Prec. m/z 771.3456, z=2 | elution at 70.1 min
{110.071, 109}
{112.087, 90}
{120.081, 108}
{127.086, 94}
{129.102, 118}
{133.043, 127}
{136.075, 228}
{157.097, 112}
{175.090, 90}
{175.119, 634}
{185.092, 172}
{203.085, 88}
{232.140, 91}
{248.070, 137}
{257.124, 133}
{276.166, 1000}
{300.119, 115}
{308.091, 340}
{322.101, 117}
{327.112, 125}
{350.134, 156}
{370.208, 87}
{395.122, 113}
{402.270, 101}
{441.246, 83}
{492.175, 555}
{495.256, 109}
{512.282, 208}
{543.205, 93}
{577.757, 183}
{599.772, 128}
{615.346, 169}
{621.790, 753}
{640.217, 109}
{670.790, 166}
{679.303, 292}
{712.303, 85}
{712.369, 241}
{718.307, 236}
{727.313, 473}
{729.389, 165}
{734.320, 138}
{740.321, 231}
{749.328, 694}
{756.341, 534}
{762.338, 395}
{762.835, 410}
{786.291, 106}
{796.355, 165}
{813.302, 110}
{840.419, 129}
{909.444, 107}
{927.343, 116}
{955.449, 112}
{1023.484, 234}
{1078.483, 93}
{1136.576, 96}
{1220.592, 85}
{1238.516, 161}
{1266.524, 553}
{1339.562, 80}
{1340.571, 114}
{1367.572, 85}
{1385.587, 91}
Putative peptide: SPDFTNENPLETR with a sodium ion in place of a proton (+21.982 Da) (unlocalised)
Match confidence: good
Protein's organism: Bos taurus | Neutral mass: 1540.677 Da
What each peak is: {"276.166": "y2", "175.119": "y1", "1266.524": "b11", "762.835": "prec-NH3(2+)", "762.338": "prec-H2O(2+)", "679.303": "y11(2+)", "185.092": "b2", "615.346": "y5", "670.790": "y11-NH3(2+)", "729.389": "y6", "840.419": "y7-H2O", "322.101": "b3", "927.343": "b8", "1340.571": "y11-NH3", "955.449": "y8-NH3", "157.097": "a2", "813.302": "b7", "120.081": "Imm-F", "112.087": "Imm-R-NH3", "1367.572": "b12", "1220.592": "y10"}

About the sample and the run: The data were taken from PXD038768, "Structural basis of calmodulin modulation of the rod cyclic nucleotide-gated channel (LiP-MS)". Material from Bos taurus was analysed. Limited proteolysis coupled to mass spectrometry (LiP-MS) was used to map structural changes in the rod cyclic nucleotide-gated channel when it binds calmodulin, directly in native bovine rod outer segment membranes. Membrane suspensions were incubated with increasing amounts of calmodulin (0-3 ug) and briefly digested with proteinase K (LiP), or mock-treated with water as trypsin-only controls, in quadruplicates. Sample conditions: material: rod outer segment membranes. Proteolysis was carried out with trypsin. Acquisition: HCD on Orbitrap Exploris 480.